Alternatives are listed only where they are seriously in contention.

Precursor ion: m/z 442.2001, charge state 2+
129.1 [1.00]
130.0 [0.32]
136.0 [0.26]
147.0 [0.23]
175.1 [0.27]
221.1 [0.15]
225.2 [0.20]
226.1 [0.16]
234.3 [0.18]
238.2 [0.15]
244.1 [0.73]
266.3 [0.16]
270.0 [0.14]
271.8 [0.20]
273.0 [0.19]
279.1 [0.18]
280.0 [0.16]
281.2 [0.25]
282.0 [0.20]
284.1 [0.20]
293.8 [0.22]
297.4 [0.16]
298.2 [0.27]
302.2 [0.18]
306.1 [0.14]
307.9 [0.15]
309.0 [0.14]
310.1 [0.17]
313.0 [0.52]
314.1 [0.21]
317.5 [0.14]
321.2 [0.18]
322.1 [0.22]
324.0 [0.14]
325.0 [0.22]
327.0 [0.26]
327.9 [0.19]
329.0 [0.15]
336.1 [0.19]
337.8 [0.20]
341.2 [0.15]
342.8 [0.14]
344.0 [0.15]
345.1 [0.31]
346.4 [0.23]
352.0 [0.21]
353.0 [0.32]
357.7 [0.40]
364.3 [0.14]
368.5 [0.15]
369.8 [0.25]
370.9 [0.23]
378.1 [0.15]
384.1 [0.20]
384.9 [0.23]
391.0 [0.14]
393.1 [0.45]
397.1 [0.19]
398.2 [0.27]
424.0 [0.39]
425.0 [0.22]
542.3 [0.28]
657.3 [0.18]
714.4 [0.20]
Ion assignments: [(129.1, "b2"), (147.0, "y1"), (244.1, "b3"), (313.0, "y3-H3PO4"), (327.0, "b4-H2O"), (345.1, "b4"), (357.7, "y7-H3PO4^2"), (393.1, "p-H3PO4^2"), (542.3, "y5-H3PO4"), (657.3, "y6-H3PO4"), (714.4, "y7-H3PO4")]
Candidate peptides:
1. AGDTKPS(ph)K [likely, 80%]
2. AGDT(ph)KPSK [long shot, 20%]
The peaks do not settle the modification site.
Source protein: Eukaryotic translation initiation factor 5B (Eif5b, Q05D44) | Position in protein: 574-581 | Measured neutral mass: 882.386 Da

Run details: Derived from Mus musculus. Instrument for these spectra: Orbitrap Fusion Lumos. Fragment masses are of low resolution, good to about 0.5 m/z.